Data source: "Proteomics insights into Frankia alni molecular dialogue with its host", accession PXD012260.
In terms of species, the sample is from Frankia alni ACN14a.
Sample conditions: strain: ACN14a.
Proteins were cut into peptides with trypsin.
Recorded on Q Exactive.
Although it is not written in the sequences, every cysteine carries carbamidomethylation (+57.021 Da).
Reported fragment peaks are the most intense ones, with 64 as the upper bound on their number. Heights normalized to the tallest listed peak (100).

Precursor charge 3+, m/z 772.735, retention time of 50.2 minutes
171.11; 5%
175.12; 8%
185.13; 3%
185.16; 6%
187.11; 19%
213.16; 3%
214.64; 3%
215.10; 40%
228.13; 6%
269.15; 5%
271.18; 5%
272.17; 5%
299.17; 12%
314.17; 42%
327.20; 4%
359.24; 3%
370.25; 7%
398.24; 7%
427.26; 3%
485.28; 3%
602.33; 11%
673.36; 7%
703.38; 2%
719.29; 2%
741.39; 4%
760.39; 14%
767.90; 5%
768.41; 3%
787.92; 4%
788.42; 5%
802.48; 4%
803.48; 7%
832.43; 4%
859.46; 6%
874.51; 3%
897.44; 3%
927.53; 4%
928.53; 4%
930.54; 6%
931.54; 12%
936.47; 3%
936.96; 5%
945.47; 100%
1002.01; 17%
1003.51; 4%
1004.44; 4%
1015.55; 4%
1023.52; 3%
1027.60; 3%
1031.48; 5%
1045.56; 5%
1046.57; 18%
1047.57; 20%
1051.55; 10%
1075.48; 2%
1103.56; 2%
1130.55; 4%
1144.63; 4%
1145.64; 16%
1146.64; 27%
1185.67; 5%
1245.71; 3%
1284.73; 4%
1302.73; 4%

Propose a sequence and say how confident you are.
DVVIPEEERYAGVVSAGGEALR (confidence 99%)

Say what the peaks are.
y1 175.12, y3 359.24, y6 602.33, y7 673.36, y8 760.39, y9 859.46, y11 1015.55, y14++ 703.38, y15++ 767.90, y16++ 832.43, y18++ 945.47, y19++ 1002.01, y20++ 1051.55, b2 215.10, b3 314.17, b4 427.26, y2-NH3 271.18, y18-H2O++ 936.47, y18-NH3++ 936.96, a2 187.11, internal AL 185.13, internal VI-CO 185.16, internal VI 213.16, internal AGV 228.13, internal AGVV 327.20

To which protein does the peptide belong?
Acyl-CoA dehydrogenase (FRAAL4882, Q0RG66), residues 24 to 45.

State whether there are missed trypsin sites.
1 (after R9).

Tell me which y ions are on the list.
y1, y3, y6, y7, y8, y9, y11, y14, y15, y16, y18, y19 and y20.

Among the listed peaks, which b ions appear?
b2, b3 and b4.